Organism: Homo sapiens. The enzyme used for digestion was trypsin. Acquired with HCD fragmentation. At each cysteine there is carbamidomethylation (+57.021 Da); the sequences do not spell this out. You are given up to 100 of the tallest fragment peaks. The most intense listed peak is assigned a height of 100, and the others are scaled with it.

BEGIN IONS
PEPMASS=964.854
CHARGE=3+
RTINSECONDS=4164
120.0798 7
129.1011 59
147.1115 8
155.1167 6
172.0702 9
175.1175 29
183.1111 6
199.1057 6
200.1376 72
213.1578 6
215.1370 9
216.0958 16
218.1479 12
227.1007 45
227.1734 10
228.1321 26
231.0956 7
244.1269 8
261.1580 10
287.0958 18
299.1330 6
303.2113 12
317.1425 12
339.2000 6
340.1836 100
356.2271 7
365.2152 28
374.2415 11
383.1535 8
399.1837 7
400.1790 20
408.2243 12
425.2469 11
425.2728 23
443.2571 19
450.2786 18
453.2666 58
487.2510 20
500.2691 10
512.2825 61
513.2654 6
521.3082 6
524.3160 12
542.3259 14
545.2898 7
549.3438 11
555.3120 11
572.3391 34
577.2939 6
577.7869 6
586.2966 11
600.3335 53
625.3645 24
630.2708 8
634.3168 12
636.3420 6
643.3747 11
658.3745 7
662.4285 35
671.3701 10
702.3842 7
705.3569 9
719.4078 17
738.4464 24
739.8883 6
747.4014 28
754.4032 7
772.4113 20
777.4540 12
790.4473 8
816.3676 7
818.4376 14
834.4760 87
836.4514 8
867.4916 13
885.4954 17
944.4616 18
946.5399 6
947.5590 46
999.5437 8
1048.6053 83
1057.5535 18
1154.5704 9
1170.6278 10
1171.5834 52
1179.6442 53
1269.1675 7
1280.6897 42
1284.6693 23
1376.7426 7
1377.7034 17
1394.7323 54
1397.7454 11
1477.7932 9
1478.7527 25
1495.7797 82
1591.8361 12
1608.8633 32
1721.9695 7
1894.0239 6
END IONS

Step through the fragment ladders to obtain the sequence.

The neutral mass is 2891.540 Da for the 3+ precursor at m/z 964.854.

y-ion series, C-terminus onward, starting at 19.018 (water plus a proton):
y1 175.1175: +156.0997 = R
y2 303.2113: +128.0938 = K
y3 450.2786: +147.0673 = F
y4 549.3438: +99.0652 = V
y5 662.4285: +113.0847 = L/I
y6 777.4540: +115.0255 = D
y7 834.4760: +57.0220 = G
y8 947.5590: +113.0830 = L/I
y9 1048.6053: +101.0463 = T
y10 1179.6442: +131.0389 = M
y11 1280.6897: +101.0455 = T
y12 1394.7323: +114.0426 = N
y13 1495.7797: +101.0474 = T
y14 1608.8633: +113.0836 = L/I
From the end of the y ladder to the whole peptide (MH+): 1283.68 = a stretch of undetermined residues

Reading from the N-terminal end, the b series starts at a proton (1.007):
b2 228.1321: +227.1248 = a gap (could be A + R, or L/I + N, or Q + V, in either order)
b3 356.2271: +128.0950 = K
b4 443.2571: +87.0300 = S
b5 542.3259: +99.0688 = V
b6 643.3747: +101.0488 = T
b7 772.4113: +129.0366 = E
b8 885.4954: +113.0841 = L/I
b9 999.5437: +114.0483 = N
b11 1171.5834: +172.0397 = a gap (could be D + G, in either order)
b12 1284.6693: +113.0859 = L/I
b13 1397.7454: +113.0761 = L/I

Combined: <gap 227.1248>KSVTELN<gap 172.0397>LLTNTMTLGDLVFKR. These steps give only the mass of each gap. Each L may be isoleucine.

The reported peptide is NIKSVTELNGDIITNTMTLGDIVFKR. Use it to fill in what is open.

NI weighs 227.127, for the gap of 227.1248.
GD weighs 172.048, for the gap of 172.0397.
Peptide mass: 2891.543 Da (calculated).

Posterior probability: 99%
Fragment annotation: y7 = 834.4760, y9 = 1048.6053, y13 = 1495.7797, a2 = 200.1376, y12 = 1394.7323, y10 = 1179.6442, b11 = 1171.5834, y8 = 947.5590, y11 = 1280.6897, y5 = 662.4285, y14 = 1608.8633, y1 = 175.1175, b2 = 228.1321, y13-NH3 = 1478.7527, b6-H2O = 625.3645, b12 = 1284.6693, b7 = 772.4113, int LNGD = 400.1790, b4 = 443.2571, y3 = 450.2786, int NGD = 287.0958, b8 = 885.4954, y12-NH3 = 1377.7034, int TN = 216.0958, b5 = 542.3259, b8-H2O = 867.4916, y2 = 303.2113, b5-H2O = 524.3160, int TNT = 317.1425, y14-NH3 = 1591.8361, y6 = 777.4540, b11^2 = 586.2966, b4-H2O = 425.2469, b13 = 1397.7454, b6 = 643.3747, y4 = 549.3438, b9^2 = 500.2691, int II = 227.1734, int IT = 215.1370, int NG = 172.0702, b9 = 999.5437, y23^2 = 1269.1675, imm(F) = 120.0798, b7-H2O = 754.4032, b3 = 356.2271, int TE = 231.0956, int TNT-H2O = 299.1330, int IV = 213.1578, b11-NH3^2 = 577.7869, b11-H2O^2 = 577.2939, b3-NH3 = 339.2000